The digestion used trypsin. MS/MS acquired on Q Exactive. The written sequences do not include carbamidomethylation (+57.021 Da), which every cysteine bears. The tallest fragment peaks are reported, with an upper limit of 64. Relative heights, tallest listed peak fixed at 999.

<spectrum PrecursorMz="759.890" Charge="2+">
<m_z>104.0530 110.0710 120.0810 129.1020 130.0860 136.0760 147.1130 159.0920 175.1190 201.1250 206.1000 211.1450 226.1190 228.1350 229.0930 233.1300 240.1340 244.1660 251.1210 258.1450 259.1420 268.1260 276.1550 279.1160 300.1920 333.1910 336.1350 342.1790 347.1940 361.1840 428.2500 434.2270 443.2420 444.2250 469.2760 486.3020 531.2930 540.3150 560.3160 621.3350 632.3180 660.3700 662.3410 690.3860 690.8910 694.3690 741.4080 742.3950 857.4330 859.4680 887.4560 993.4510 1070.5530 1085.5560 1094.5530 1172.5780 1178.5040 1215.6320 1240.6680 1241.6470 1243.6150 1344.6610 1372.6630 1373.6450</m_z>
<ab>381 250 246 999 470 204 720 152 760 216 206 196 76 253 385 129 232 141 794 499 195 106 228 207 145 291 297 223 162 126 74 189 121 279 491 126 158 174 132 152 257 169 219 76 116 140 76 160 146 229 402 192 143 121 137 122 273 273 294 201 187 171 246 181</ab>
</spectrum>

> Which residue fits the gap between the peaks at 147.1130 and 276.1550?
Subtraction gives 129.0420, which matches the residue mass of glutamate (E) (129.0426).

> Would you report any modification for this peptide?
No reportable modification.

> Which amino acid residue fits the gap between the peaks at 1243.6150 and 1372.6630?
The residue matching the gap of 129.0480 is glutamate (E), residue mass 129.0426.

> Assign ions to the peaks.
{"147.1130": "y1", "276.1550": "y2", "347.1940": "y3", "434.2270": "y4", "632.3180": "y6", "857.4330": "y8", "1070.5530": "y10", "1240.6680": "y12", "694.3690": "y13++", "279.1160": "b2", "336.1350": "b3", "662.3410": "b6", "887.4560": "b8", "444.2250": "b8++", "1085.5560": "b10", "1172.5780": "b11", "1243.6150": "b12", "1372.6630": "b13", "129.1020": "y1-H2O", "130.0860": "y1-NH3", "258.1450": "y2-H2O", "251.1210": "a2", "1215.6320": "a12", "1344.6610": "a13", "226.1190": "internal-PQ", "228.1350": "internal-GLG", "104.0530": "Imm-M", "120.0810": "Imm-F"}

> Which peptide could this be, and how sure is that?
MFGLGRPQPTSAEK
Est. probability: 99%
Alternative assignments: n/a

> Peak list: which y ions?
y1, y2, y3, y4, y6, y8, y10, y12 and y13.

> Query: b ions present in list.
b2, b3, b6, b8, b10, b11, b12 and b13.

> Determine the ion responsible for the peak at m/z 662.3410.
The signal at m/z 662.3410 corresponds to b6, namely the first 6 residues (MFGLGR), charge 1+.

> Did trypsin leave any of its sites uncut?
No missed cleavages.